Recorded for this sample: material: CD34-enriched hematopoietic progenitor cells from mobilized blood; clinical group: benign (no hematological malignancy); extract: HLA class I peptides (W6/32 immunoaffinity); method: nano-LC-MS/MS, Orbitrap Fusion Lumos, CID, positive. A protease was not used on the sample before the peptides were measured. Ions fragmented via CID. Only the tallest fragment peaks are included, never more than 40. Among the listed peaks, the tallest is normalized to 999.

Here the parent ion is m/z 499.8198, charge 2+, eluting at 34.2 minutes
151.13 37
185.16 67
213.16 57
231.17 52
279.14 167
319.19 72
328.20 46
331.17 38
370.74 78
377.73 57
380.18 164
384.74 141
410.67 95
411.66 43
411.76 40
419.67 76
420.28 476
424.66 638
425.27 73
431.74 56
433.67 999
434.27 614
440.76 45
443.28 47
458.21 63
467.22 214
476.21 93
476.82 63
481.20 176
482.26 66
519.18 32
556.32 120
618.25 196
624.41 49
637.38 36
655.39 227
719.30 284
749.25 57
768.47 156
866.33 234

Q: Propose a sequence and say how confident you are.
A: SRSPKVLVL
Reliability: 0.99

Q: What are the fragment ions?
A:
ion	m/z
y2	231.17
b3	331.17
b5	556.32
b6	655.39
b6^2+	328.20
b7	768.47
b7^2+	384.74
b8^2+	434.27
y2-18	213.16
b6-18	637.38
b6-18^2+	319.19
b8-18^2+	425.27

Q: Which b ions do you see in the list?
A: b3, b5, b6, b7 and b8.

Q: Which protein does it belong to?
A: ATP-dependent RNA helicase DDX50 (DDX50, Q9BQ39), residues 209 to 217.